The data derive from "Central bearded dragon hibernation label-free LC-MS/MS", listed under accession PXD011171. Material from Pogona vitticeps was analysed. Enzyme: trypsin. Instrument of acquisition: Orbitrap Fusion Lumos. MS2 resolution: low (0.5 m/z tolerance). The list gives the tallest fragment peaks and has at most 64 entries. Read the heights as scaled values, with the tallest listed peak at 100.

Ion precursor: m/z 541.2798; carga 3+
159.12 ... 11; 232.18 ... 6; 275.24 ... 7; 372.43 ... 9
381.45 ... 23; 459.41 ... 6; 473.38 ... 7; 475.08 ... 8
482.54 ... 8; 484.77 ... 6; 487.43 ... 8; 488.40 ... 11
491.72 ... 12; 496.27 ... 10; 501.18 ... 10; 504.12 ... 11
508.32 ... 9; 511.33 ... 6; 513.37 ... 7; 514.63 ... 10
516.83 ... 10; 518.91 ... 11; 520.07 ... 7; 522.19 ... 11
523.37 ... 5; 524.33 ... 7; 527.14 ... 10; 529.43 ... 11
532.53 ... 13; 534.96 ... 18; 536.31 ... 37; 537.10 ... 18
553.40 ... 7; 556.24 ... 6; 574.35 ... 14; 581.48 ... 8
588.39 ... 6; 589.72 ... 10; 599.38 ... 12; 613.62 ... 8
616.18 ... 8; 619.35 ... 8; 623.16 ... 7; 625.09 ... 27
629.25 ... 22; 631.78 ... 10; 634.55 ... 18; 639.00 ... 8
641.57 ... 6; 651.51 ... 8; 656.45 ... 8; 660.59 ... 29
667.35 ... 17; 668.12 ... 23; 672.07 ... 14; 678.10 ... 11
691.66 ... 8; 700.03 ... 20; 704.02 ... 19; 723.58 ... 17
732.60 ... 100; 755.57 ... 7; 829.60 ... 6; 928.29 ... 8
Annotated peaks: y14++ = 732.60, y12++ or b14++ = 660.59, y11++ = 625.09, y13++ = 704.02, y4 or y10++ = 574.35, b2 = 159.12, b11++ = 496.27, b6 = 475.08, b11-H2O++ = 487.43, y4-H2O = 556.24, y3 = 459.41
Proposed sequence: SAGSATSLTSQGDRKR
How sure: 0.99
PTMs: none | Calculated mass: 1620.8180 Da | Mass error: -0.2 ppm | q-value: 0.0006 | Neutral mass: 1620.818 Da | Order not shown by the fragments: S1-A2, S4-A5, S7-Q11, G12-D13, R14-R16